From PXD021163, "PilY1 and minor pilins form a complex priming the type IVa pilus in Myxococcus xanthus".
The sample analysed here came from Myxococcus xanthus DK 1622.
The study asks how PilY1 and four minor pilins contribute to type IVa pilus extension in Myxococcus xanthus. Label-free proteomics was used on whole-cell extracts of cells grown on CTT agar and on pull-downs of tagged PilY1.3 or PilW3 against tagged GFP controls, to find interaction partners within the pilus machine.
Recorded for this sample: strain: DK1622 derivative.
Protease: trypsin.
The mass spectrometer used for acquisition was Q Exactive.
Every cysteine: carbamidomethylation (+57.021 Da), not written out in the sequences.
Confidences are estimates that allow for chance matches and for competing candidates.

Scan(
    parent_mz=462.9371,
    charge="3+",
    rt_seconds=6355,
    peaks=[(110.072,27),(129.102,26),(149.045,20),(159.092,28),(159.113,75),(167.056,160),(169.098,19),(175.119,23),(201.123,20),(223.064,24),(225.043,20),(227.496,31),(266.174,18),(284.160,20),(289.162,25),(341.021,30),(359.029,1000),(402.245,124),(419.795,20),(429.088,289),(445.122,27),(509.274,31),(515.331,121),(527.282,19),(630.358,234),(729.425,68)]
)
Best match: TSTLAALVDLINR [0.99]
Modifications: none | Elemental formula: C60H107N17O20 | Precursor mass error: +1.2 ppm | Intensity explained: 25% | Backbone bonds with an ion: 6 of 12 | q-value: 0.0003 | Source protein: Twitching motility protein (MXAN_6705, Q1CXQ1) | Precursor neutral mass: 1385.789 Da | Stretches of unproven order: T1-L7
Labelled peaks: 630.36 is y5 | 402.25 is y3 | 515.33 is y4 | 729.43 is y6 | 289.16 is y2 | 175.12 is y1 | 527.28 is b6-H2O